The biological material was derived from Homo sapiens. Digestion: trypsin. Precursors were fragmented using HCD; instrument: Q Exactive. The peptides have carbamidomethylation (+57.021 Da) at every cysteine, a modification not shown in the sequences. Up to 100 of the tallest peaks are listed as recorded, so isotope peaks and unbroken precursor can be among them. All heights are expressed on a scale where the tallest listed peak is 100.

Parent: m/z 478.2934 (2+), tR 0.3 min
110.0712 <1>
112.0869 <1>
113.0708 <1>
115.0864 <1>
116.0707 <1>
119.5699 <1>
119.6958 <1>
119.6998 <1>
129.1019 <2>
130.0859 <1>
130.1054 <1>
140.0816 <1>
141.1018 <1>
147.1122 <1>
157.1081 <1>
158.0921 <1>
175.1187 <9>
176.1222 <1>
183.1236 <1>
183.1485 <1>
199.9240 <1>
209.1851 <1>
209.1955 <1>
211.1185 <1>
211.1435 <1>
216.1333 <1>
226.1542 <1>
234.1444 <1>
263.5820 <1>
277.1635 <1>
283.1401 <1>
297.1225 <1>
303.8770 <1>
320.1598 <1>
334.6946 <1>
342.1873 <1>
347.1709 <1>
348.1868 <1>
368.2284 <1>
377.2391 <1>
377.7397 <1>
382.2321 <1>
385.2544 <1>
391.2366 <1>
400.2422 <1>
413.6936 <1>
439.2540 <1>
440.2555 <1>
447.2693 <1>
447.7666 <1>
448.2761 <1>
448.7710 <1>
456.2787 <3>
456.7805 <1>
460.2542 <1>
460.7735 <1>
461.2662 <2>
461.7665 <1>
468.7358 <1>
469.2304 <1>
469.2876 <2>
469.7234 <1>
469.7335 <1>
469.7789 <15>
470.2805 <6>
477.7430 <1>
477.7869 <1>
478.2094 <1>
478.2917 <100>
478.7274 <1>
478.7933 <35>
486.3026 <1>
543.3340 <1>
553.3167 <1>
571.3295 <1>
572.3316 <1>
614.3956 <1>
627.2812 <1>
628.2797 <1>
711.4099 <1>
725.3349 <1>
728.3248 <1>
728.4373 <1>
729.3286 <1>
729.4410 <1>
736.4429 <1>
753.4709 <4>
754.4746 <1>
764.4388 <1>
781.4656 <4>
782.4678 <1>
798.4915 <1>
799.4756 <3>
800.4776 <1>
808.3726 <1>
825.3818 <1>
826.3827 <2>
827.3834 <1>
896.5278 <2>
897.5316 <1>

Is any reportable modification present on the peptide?
Nope.

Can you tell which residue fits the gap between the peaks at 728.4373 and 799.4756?
The difference is 71.0383, which corresponds to alanine (A), residue mass 71.0371.

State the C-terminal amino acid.
The residue is arginine (R).

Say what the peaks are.
175.1187 y1+ +R; 385.2544 y3+ +PI; 486.3026 y4+ +T; 614.3956 y5+ +K; 728.4373 y6+ +N; 799.4756 y7+ +A; 400.2422 y7++; 342.1873 b3+ +RAN; 571.3295 b5+ +KT; 334.6946 b6++ +P; 781.4656 b7+ +I; 391.2366 b7++; 157.1081 y1-H2O+; 158.0921 y1-NH3+; 368.2284 y3-NH3+; 711.4099 y6-NH3+; 211.1185 b2-NH3+; 553.3167 b5-H2O+; 277.1635 b5-H2O++; 764.4388 b7-NH3+; 382.2321 b7-H2O++; 543.3340 a5+; 753.4709 a7+; 469.2876 precursor-H2O++; 469.7789 precursor-NH3++; 478.2917 precursor++; 183.1485 int(PI-CO); 211.1435 int(PI); 112.0869 imm R-NH3; 176.1222 y1+ isotope; 470.2805 precursor-NH3++ isotope; 478.7933 precursor++ isotope; 572.3316 b5+ isotope; 729.4410 y6+ isotope; 754.4746 a7+ isotope; 782.4678 b7+ isotope; 800.4776 y7+ isotope

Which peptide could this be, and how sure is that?
RANKTPIR - 0.99

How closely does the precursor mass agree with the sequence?
We calculate m/z 478.2934, so the error is -0.1 ppm.

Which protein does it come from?
Titin (TTN, Q8WZ42), residues 21151 to 21158.